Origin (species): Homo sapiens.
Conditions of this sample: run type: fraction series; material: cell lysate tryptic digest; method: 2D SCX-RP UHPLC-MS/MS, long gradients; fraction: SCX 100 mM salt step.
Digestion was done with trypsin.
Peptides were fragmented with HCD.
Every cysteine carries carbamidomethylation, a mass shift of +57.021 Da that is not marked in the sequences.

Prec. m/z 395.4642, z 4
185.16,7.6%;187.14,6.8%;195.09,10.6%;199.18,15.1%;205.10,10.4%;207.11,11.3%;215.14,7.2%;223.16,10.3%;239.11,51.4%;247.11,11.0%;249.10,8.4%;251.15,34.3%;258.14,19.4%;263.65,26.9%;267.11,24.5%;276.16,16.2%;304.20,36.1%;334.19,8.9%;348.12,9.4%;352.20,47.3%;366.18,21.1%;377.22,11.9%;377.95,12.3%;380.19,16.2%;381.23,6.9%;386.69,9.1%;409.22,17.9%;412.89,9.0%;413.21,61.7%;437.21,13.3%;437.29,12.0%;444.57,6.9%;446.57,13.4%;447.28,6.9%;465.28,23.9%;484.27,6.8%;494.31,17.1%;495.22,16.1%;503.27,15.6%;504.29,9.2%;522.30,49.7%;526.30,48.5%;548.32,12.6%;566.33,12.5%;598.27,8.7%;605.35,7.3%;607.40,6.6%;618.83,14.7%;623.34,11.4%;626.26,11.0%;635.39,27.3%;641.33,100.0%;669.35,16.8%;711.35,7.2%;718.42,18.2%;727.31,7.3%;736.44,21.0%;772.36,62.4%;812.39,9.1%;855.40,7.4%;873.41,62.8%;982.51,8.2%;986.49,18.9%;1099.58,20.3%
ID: AGLTHLITMDLHQ(+0.98)K (prob. 65%); AGLTHIITMDLHQ(+0.98)K (prob. 30%)
Peak assignments for the first candidate: y2 (276.16), y3 (413.21), y3++ (207.11), y4 (526.30), y4++ (263.65), y5 (641.33), y6 (772.36), y6++ (386.69), y7 (873.41), y7++ (437.21), y8 (986.49), y9 (1099.58), y10++ (618.83), y10+++ (412.89), y11++ (669.35), y11+++ (446.57), y12+++ (484.27), y13+++ (503.27), y2-H2O (258.14), y7-H2O (855.40), int LT-CO (187.14), int LT (215.14), int HL-CO (223.16), int TH (239.11), int HL (251.15), int HQ(+0.98) (267.11), int LTH-H2O (334.19), int TMD (348.12), int LTH (352.20), int DLH (366.18), int LHQ(+0.98) (380.19), int GLTH (409.22), int LTHL (465.28), int DLHQ(+0.98) (495.22)